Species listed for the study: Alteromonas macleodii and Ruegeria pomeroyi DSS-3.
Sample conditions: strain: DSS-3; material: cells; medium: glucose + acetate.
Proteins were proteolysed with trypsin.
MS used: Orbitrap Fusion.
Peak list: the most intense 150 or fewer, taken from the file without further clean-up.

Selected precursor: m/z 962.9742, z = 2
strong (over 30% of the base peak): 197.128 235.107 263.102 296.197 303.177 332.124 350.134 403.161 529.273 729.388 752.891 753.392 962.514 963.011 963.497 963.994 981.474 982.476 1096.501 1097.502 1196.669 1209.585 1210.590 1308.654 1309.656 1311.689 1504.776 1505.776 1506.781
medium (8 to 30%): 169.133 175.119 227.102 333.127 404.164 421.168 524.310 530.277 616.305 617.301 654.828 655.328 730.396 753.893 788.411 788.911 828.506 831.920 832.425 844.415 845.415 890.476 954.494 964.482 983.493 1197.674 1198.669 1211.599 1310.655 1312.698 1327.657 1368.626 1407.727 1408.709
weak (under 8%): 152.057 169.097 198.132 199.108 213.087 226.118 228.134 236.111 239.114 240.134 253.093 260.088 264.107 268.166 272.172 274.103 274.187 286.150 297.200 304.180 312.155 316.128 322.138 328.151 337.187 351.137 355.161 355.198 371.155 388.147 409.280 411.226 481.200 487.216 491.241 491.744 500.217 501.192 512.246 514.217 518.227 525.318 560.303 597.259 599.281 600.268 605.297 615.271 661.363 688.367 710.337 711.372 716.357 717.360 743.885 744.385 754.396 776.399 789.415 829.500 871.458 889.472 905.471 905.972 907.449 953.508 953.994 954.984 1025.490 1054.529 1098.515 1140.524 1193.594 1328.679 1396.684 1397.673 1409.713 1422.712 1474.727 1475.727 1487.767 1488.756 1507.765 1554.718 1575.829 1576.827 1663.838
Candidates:
* DFSAPVVLDHDLSPEQR - secure
PTMs: none
Monoisotopic mass: 1923.9327 Da
Matched intensity: 67%
Backbone bonds with an ion: 14 of 16
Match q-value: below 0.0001
Organism: Ruegeria pomeroyi
Observed mass: 1923.934 Da
Stretches of unproven order: D1-F2, P14-E15
Peak annotations:
* 169.097 = int AP
* 169.133 = int PV-CO
* 175.119 = y1
* 197.128 = int PV
* 198.132 = int PV isotope
* 199.108 = int PE-CO
* 227.102 = int PE
* 235.107 = a2
* 236.111 = a2 isotope
* 253.093 = int DH
* 263.102 = b2
* 264.107 = b2 isotope
* 268.166 = int APV
* 286.150 = y2-NH3
* 296.197 = int PVV
* 297.200 = int PVV isotope
* 303.177 = y2
* 304.180 = y2 isotope
* 322.138 = a3
* 332.124 = b3-H2O
* 333.127 = b3-H2O isotope
* 350.134 = b3
* 351.137 = b3 isotope
* 355.161 = int PEQ
* 355.198 = int SAPV
* 403.161 = b4-H2O
* 404.164 = b4-H2O isotope
* 409.280 = int PVVL
* 421.168 = b4
* 481.200 = int LDHD
* 491.241 = y8++
* 491.744 = y8++ isotope
* 500.217 = b5-H2O
* 512.246 = y4-NH3
* 518.227 = b5
* 524.310 = int PVVLD
* 525.318 = int PVVLD isotope
* 529.273 = y4
* 530.277 = y4 isotope
* 599.281 = b6-H2O
* 605.297 = y10++
* 616.305 = y5
* 654.828 = y11++
* 655.328 = y11++ isotope
* 661.363 = int PVVLDH
* 688.367 = a7
* 711.372 = y6-H2O
* 716.357 = b7
* 717.360 = b7 isotope
* 729.388 = y6
* 730.396 = y6 isotope
* 743.885 = y13-H2O++
* 744.385 = y13-NH3++
* 752.891 = y13++
* 753.392 = y13++ isotope
* 753.893 = y13++ 2nd isotope
* 754.396 = y13++ 3rd isotope
* 788.411 = y14++
* 788.911 = y14++ isotope
* 789.415 = y14++ 2nd isotope
* 831.920 = y15++
* 832.425 = y15++ isotope
* 844.415 = y7
* 845.415 = y7 isotope
* 981.474 = y8
* 982.476 = y8 isotope
* 1096.501 = y9
* 1097.502 = y9 isotope
* 1098.515 = y9 2nd isotope
* 1209.585 = y10
* 1210.590 = y10 isotope
* 1211.599 = y10 2nd isotope
* 1308.654 = y11
* 1309.656 = y11 isotope
* 1310.655 = y11 2nd isotope
* 1396.684 = b13
* 1407.727 = y12
* 1504.776 = y13
* 1505.776 = y13 isotope
* 1506.781 = y13 2nd isotope